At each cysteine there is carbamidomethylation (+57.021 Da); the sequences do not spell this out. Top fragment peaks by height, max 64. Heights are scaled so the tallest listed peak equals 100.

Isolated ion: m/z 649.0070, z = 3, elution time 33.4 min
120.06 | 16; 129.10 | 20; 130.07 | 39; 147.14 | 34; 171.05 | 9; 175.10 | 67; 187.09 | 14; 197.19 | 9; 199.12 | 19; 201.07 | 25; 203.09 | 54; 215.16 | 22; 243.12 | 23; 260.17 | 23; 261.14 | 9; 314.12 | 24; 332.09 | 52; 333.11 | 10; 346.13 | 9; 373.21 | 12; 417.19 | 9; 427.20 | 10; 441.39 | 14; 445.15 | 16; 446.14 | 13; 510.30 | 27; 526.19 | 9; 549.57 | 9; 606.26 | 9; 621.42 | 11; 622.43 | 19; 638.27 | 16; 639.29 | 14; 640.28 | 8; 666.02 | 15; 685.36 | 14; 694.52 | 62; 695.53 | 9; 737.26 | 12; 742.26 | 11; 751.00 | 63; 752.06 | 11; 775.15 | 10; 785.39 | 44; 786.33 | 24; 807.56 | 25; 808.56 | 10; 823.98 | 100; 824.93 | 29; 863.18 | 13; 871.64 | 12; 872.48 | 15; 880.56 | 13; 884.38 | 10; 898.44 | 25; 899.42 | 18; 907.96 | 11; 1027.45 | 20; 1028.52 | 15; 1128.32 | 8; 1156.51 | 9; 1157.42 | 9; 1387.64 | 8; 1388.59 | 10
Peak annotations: 147.14 is y(1), 260.17 is y(2), 373.21 is y(3), 187.09 is y(3) 2+, 510.30 is y(4), 638.27 is y(5), 785.39 is y(6), 898.44 is y(7), 1027.45 is y(8), 1156.51 is y(9), 622.43 is y(10) 2+, 666.02 is y(11) 2+, 1387.64 is y(12), 694.52 is y(12) 2+, 751.00 is y(13) 2+, 807.56 is y(14) 2+, 907.96 is y(16) 2+, 203.09 is b(2), 332.09 is b(3), 445.15 is b(4), 129.10 is y(1)-H2O, 130.07 is y(1)-NH3, 243.12 is y(2)-NH3, 880.56 is y(7)-H2O, 314.12 is b(3)-H2O, 427.20 is b(4)-H2O, 175.10 is a(2), 417.19 is a(4), 120.06 is F immonium, 786.33 is y(6) isotope, 899.42 is y(7) isotope, 1028.52 is y(8) isotope
Matches:
  MAELLGSSEELFQHLLK - very strong, 99%
Mods: none | Chemical formula: C87H141N21O27S | Precursor mass error: -1.8 ppm | Cleavages seen: 16 of 16 | Protein: Protein virilizer (vir, Q9W1R5) | Location: 524-540 | Taxon: Drosophila melanogaster | Residues whose order the peaks leave open: none

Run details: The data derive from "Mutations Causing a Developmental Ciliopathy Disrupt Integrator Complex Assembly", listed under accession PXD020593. The study covers Drosophila melanogaster and Homo sapiens. Protein digestion was performed with trypsin. The mass spectrometer was Orbitrap Fusion. Expect fragment mass errors of up to 0.5 m/z.